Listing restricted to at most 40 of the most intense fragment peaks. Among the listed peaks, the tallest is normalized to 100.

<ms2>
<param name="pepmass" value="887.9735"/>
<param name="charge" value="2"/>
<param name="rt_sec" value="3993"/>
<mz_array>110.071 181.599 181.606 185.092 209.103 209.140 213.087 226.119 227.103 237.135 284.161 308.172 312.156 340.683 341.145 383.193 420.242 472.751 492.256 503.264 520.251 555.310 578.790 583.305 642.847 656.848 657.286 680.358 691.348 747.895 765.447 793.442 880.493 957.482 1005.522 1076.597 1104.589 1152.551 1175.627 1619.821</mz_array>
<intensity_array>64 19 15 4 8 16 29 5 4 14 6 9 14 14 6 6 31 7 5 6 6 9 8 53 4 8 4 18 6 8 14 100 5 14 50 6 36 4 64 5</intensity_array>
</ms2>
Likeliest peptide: (tmtpro)-DYPLPDVAHVTML [very high, 99%]
PTMs: a TMTpro tag on the N-terminus
Calculated mass: 1773.9296 Da
Intensity explained: 80%
Bonds covered: 8 of 12
Protein match: Cytochrome c oxidase subunit 4 isoform 1, mitochondrial (Cox4i1, P19783)
Location: 43-55
Species: Mus musculus
Measured neutral mass: 1773.932 Da
Residues the ladder does not order: P5-D6, V10-L13
Annotated peaks: [(793.442, "b(4)"), (110.071, "imm. H"), (1175.627, "b(8)"), (583.305, "b(2)"), (1005.522, "b(6)"), (1104.589, "b(7)"), (420.242, "b(1)"), (213.087, "internal-PD"), (680.358, "b(3)"), (209.140, "internal-HV-CO"), (237.135, "internal-HV"), (312.156, "internal-PDV"), (765.447, "a(4)"), (308.172, "internal-VAH"), (555.310, "a(2)"), (209.103, "internal-AH"), (747.895, "b(11)-H2O++"), (656.848, "b(9)++"), (520.251, "internal-PDVAH"), (383.193, "internal-PDVA"), (1076.597, "a(7)"), (185.092, "internal-PD-CO")]

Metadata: The origin of the sample is Mus musculus. Conditions of this sample: multiplex: pooled TMTpro-16plex channels of mixed experimental conditions. The protein sample was treated with trypsin for digestion. Mass spectrometer Orbitrap Eclipse, fragmentation HCD.